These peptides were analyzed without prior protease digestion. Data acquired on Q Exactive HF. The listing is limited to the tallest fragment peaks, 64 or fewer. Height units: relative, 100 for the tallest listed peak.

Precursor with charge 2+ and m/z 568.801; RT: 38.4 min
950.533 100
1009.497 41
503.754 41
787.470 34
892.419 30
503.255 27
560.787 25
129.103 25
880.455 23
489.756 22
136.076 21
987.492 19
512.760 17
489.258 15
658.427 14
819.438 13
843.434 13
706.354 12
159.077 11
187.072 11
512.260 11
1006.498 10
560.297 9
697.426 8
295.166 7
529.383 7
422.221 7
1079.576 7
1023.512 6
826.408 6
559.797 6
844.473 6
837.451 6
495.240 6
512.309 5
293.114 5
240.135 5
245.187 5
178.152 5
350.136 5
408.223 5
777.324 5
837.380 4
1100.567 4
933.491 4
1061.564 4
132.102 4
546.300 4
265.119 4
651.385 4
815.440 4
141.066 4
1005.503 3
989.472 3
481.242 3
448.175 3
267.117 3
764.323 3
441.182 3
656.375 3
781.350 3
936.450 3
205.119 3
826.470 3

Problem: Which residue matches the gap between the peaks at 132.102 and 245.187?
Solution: Between the peaks lies a gap of 113.085, matching leucine or isoleucine (L/I), for which the residue mass is 113.084.

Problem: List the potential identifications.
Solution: GEYEERKLI
P(correct): 0.99

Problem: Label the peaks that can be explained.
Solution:
m/z 132.102: y1
m/z 136.076: immonium Y
m/z 159.077: a2
m/z 187.072: b2
m/z 245.187: y2
m/z 265.119: internal-EY-CO
m/z 293.114: internal-EY
m/z 350.136: b3
m/z 503.255: b8++
m/z 529.383: y4
m/z 559.797: p-H2O++
m/z 658.427: y5
m/z 764.323: b6
m/z 787.470: y6
m/z 892.419: b7
m/z 950.533: y7
m/z 987.492: b8-H2O
m/z 1005.503: b8
m/z 1061.564: y8-H2O
m/z 1079.576: y8
Likely also present: KENDRSLYI, 2+, precursor 569.30. Ions: y2 295.166, y5 651.385, b7 843.434, y7 880.455, b8 1006.498, y8 1009.497